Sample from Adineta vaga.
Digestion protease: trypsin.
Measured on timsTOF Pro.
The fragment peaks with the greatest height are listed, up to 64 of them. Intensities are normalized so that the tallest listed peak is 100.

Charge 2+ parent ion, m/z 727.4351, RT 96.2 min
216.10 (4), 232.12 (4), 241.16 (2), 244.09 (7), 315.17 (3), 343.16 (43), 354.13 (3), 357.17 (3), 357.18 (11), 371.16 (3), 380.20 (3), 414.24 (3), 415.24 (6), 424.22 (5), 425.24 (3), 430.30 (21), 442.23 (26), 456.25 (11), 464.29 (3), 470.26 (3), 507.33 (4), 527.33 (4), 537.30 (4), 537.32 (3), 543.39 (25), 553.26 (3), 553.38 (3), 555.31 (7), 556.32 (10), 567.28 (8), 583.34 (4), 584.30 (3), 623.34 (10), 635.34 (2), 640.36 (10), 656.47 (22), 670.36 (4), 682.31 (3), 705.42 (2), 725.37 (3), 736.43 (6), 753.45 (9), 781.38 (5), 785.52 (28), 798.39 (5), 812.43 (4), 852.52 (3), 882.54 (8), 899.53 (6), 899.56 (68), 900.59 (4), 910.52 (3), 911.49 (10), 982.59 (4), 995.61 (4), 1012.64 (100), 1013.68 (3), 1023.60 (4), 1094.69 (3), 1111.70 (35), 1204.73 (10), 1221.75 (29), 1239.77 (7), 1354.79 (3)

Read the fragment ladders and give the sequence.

The precursor m/z of 727.4351 at charge 2+ translates to a neutral mass of 1452.856 Da.

y-ion series, C-terminus onward, starting at 19.018 (water plus a proton):
y(n) 430.30: +411.28 = unidentified residues
y(n) 543.39: +113.09 = L/I
y(n) 656.47: +113.08 = L/I
y(n) 785.52: +129.05 = E
y(n) 899.56: +114.04 = N
y(n) 1012.64: +113.08 = L/I
y(n) 1111.70: +99.06 = V
y(n) 1239.77: +128.07 = Q
y(n) 1354.79: +115.02 = D
MH+ minus the last y ion: 99.07 = V

The b-ion series, read from the N-terminus, with a start of 1.007 (one proton):
b(n) 343.16: +342.15 = unidentified residues
b(n) 442.23: +99.07 = V
b(n) 555.31: +113.08 = L/I
b(n) 798.39: +243.08 = maybe D + Q, or E + N; order not shown
b(n) 911.49: +113.10 = L/I

Together the steps give VDQVLNELL[411.28], with each open stretch written as its mass. L is written for L/I.

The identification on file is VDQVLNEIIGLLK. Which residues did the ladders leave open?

Gap 411.28 -> GLLK (411.285)
Whole peptide: calculated 1452.855 Da, measured 1452.856.

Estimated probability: 99%
Fragment ions: 430.30 = y4+, 543.39 = y5+, 656.47 = y6+, 785.52 = y7+, 899.56 = y8+, 1012.64 = y9+, 1111.70 = y10+, 1239.77 = y11+, 1354.79 = y12+, 343.16 = b3+, 442.23 = b4+, 555.31 = b5+, 798.39 = b7+, 911.49 = b8+, 882.54 = y8-NH3+, 995.61 = y9-NH3+, 1094.69 = y10-NH3+, 1221.75 = y11-H2O+, 424.22 = b4-H2O+, 537.30 = b5-H2O+, 781.38 = b7-NH3+, 315.17 = a3+, 414.24 = a4+, 216.10 = int(DQ-CO), 244.09 = int(DQ), 357.18 = int(LNE), 456.25 = int(DQVL), 470.26 = int(LNEI)